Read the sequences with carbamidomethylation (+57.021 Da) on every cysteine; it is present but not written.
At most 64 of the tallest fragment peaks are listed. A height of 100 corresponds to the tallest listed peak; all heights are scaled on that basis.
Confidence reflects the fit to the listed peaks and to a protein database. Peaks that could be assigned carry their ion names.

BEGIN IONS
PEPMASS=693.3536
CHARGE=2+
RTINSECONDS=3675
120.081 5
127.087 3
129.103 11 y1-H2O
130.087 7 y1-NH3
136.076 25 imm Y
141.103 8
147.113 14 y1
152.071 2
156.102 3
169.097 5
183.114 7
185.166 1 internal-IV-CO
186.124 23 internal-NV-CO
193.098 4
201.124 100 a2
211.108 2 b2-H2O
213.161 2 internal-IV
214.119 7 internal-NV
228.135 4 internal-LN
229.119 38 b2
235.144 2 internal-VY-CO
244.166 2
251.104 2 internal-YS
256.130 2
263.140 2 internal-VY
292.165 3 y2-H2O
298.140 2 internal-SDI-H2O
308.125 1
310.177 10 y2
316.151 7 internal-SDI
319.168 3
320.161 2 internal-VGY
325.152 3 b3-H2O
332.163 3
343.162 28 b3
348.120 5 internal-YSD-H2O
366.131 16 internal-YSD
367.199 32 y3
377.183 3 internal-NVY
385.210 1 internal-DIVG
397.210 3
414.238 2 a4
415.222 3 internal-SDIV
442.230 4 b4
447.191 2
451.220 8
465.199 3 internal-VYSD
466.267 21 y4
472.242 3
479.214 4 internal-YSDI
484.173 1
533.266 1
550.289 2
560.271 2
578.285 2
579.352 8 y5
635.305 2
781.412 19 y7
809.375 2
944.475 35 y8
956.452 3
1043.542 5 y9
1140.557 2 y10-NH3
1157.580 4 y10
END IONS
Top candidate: DLNVYSDIVGYK [99%]
Formula: C63H96N14O21 | Calculated monoisotopic mass: 1384.6874 Da | Error: +3.8 ppm | Matched intensity: 85% | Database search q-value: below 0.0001 | From protein: GMP synthase [glutamine-hydrolyzing] (guaA, A0AAE6M8Q4) | Position in protein: 26-37 | Neutral mass: 1384.693 Da | Stretches of unproven order: D1-L2, S6-D7

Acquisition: Sample details: material: cell pellet. The proteins underwent trypsin digestion. Mass spectrometer used: Q Exactive.